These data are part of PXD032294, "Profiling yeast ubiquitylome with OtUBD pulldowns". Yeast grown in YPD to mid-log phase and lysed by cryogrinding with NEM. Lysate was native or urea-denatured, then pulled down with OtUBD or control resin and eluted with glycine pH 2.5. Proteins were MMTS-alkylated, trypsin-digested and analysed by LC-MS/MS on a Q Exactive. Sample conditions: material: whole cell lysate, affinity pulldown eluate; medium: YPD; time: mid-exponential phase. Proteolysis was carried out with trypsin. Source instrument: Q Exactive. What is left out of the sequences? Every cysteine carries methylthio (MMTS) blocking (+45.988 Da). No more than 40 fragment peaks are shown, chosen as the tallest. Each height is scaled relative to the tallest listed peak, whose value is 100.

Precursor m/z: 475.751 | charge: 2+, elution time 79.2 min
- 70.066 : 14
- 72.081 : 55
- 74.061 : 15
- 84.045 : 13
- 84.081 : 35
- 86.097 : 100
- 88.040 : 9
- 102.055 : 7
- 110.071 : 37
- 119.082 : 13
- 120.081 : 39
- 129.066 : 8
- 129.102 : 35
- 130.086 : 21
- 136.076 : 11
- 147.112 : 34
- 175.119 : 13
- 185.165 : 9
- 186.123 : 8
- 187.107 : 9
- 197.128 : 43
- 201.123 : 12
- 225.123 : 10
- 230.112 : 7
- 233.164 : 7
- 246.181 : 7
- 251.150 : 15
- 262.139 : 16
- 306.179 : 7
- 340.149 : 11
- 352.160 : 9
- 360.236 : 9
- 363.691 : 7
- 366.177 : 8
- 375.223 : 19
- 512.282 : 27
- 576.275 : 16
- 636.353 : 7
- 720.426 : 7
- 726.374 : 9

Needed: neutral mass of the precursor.
The m/z less the proton mass (1.00728), all multiplied by 2, is 949.487 Da.

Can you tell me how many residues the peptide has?
The peptide is 8 residues long.

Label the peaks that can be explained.
147.112: y1 +K
262.139: y2 +D
375.223: y3 +L
512.282: y4 +H
306.179: y5++ +V
726.374: y6 +D
363.691: y6++
225.123: b2 +[Gln->pyro-Glu]-QI
340.149: b3 +D
576.275: b5 +VH
129.102: y1-H2O
130.086: y1-NH3
84.045: a1
197.128: a2
251.150: HL internal
352.160: DVH internal
366.177: HLD internal
72.081: imm. V
84.081: imm. K-NH3
86.097: imm. L/I
88.040: imm. D
110.071: imm. H

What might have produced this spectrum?
[Gln->pyro-Glu]-QIDVHLDK (confident)

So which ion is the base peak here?
The peak at m/z 86.097 comes from imm. L/I, that is, the immonium ion of leucine or isoleucine.